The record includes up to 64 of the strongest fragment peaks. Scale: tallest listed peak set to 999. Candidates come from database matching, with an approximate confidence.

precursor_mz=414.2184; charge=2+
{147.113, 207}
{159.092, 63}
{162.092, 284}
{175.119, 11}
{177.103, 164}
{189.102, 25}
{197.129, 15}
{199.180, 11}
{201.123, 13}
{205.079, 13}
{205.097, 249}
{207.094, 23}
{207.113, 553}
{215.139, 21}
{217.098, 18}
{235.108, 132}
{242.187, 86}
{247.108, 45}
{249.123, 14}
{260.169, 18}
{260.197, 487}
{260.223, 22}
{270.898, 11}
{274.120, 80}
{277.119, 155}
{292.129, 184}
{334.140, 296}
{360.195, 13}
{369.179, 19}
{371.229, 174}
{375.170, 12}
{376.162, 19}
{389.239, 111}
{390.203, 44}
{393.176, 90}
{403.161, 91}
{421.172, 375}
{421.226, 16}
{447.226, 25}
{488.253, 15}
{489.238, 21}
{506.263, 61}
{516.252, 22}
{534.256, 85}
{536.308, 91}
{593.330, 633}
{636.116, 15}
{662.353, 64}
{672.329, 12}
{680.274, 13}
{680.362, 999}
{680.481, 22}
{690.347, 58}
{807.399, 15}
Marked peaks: 147.113 is y1 +K, 260.197 is y2 +L, 389.239 is y3 +E, 536.308 is y4 +F, 593.330 is y5 +G, 680.362 is y6 +S, 235.108 is b2 +FS, 292.129 is b3 +G, 242.187 is y2-18, 371.229 is y3-18, 662.353 is y6-18, 217.098 is b2-18, 274.120 is b3-18, 207.113 is a2, 177.103 is GF-28 internal, 205.097 is GF internal, 249.123 is FE-28 internal, 277.119 is FE internal, 334.140 is GFE internal, 390.203 is FEL internal, 421.172 is SGFE internal, 447.226 is GFEL internal
Possible peptides:
* FSGFELK, 99%
Modified residues: none
Elemental formula: C40H58N8O11
Calculated mass: 826.4225 Da
Error: -0.3 ppm
Residues the ladder does not order: none

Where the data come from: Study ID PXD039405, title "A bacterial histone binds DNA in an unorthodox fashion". Sample details: organism: Bdellovibrio bacteriovorus; material: cells; extract: whole cell extract; method: Q Exactive, HCD, 120 min gradient. The proteins were cleaved with trypsin. MS2 fragmentation method: HCD.